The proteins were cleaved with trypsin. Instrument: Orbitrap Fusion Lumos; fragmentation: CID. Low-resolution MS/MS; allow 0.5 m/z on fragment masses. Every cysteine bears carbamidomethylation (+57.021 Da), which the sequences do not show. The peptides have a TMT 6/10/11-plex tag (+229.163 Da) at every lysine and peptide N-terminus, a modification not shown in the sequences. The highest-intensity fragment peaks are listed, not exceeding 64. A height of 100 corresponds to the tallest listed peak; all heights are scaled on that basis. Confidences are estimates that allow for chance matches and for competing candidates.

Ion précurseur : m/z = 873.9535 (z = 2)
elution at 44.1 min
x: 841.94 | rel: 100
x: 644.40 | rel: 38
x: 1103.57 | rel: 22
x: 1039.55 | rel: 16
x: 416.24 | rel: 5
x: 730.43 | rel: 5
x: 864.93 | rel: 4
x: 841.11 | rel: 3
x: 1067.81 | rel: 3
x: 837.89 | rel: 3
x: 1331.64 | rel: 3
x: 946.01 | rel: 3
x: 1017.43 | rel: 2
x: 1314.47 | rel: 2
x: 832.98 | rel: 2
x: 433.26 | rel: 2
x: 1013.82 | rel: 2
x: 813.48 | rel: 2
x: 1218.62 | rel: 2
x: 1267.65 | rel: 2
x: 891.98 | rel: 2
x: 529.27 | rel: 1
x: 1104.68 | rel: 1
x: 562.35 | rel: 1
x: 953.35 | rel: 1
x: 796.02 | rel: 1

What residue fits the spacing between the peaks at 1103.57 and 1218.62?
For a gap of 115.05, the match is aspartate (D), with residue mass 115.03.

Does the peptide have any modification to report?
Yes, report oxidation on M7.

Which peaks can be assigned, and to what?
433.26 -> y2 +GK | 562.35 -> y3 +E | 730.43 -> y5 +PA | 1103.57 -> y8 +PEM[Oxidation] | 1218.62 -> y9 +D | 1331.64 -> y10 +L | 529.27 -> b3 +ADL | 644.40 -> b4 +D | 1017.43 -> b7 +PEM[Oxidation] | 1314.47 -> b10 +PAE | 864.93 -> parent-H2O^2 | 1104.68 -> y8 13C

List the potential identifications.
ADLDPEM[Oxidation]PAEGK (confidence 0.99)

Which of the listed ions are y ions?
y2, y3, y5, y8, y9 and y10.